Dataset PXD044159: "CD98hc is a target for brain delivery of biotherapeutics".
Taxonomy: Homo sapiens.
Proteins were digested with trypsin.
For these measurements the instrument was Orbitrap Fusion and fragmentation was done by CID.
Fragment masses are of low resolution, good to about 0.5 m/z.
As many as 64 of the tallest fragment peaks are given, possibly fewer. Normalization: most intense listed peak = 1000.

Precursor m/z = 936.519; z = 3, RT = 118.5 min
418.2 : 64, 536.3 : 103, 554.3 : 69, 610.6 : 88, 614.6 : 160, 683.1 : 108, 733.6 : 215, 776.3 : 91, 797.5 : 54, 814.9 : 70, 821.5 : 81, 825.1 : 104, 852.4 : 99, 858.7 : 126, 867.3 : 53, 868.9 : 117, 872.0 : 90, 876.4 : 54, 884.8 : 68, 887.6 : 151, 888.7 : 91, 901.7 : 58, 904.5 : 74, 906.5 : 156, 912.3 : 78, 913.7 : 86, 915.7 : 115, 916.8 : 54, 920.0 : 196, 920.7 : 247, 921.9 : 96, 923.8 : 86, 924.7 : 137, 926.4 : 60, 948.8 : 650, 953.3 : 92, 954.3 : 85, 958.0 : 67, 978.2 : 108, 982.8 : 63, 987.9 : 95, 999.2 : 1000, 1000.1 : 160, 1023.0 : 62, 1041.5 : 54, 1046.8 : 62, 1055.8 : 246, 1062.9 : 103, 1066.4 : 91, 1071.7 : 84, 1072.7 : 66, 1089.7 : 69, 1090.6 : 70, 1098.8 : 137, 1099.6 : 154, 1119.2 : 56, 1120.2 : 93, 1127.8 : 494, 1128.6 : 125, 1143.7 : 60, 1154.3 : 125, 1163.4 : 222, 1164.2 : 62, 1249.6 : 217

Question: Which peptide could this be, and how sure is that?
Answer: FSTFAGSITGPLYTHRPPITISSK[TMT6plex] [firm]

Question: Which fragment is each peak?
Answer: 1071.7 is y8 | 614.6 is y9++ | 683.1 is y10++ | 814.9 is y12++ | 920.0 is y14++ | 948.8 is y15++ | 999.2 is y16++ | 1055.8 is y17++ | 1099.6 is y18++ | 1127.8 is y19++ | 1163.4 is y20++ | 825.1 is y21+++ | 858.7 is y22+++ | 887.6 is y23+++ | 554.3 is b5 | 912.3 is b9 | 1066.4 is b11 | 868.9 is b16++ | 536.3 is b5-H2O or y8++ | 733.6 is y11++ or y18+++ | 1072.7 is y8 M+1

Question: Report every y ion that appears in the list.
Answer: y8, y9, y10, y12, y14, y15, y16, y17, y18, y19, y20, y21, y22 and y23.

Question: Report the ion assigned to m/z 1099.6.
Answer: m/z 1099.6 is identified as y18++, representing the last 18 residues (SITGPLYTHRPPITISSK), charge 2+.

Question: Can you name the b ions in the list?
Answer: b5, b9, b11 and b16.